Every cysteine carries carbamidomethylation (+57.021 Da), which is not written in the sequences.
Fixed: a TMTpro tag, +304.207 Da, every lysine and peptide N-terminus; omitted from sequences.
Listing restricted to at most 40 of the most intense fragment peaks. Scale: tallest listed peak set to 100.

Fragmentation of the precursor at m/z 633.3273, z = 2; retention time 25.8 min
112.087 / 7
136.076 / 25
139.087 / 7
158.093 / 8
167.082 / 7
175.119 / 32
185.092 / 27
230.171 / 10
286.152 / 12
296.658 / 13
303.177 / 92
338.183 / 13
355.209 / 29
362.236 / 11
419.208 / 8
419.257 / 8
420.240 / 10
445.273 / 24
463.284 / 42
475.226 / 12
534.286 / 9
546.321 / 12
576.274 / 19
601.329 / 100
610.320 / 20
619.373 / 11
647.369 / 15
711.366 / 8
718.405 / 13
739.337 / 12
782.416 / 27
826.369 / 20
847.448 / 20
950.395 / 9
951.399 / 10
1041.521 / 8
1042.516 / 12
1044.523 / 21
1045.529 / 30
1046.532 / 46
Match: DNIAEPM[Oxidation]R
Assignment confidence: 99%
Theoretical neutral mass: 1264.6406 Da
Precursor mass error: -0.5 ppm
Share of listed intensity explained: 35%
Cleavages seen: 6 of 7
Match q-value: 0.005
Order not shown by the fragments: P6-M7
Fragment assignments:
112.087 / 7 immonium R-NH3
136.076 / 25 unknown
139.087 / 7 unknown
158.093 / 8 y1-NH3
167.082 / 7 unknown
175.119 / 32 y1
185.092 / 27 unknown
230.171 / 10 unknown
286.152 / 12 unknown
296.658 / 13 unknown
303.177 / 92 unknown
338.183 / 13 unknown
355.209 / 29 y3-CH4SO
362.236 / 11 unknown
419.208 / 8 y3
419.257 / 8 unknown
420.240 / 10 b1
445.273 / 24 unknown
463.284 / 42 unknown
475.226 / 12 unknown
534.286 / 9 b2
546.321 / 12 unknown
576.274 / 19 unknown
601.329 / 100 p-CH4SO^2
610.320 / 20 unknown
619.373 / 11 a3
647.369 / 15 b3
711.366 / 8 unknown
718.405 / 13 b4
739.337 / 12 unknown
782.416 / 27 y7-CH4SO
826.369 / 20 unknown
847.448 / 20 b5
950.395 / 9 unknown
951.399 / 10 unknown
1041.521 / 8 unknown
1042.516 / 12 unknown
1044.523 / 21 unknown
1045.529 / 30 unknown
1046.532 / 46 unknown

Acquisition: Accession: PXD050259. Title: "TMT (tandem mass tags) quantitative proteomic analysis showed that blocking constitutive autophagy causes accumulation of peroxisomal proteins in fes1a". The sample was sourced from Arabidopsis thaliana. Conditions of this sample: material: seedlings; medium: MS solid medium. The protein sample was treated with trypsin for digestion. Mass spectrometer: Q Exactive HF. Fragmentation method: HCD.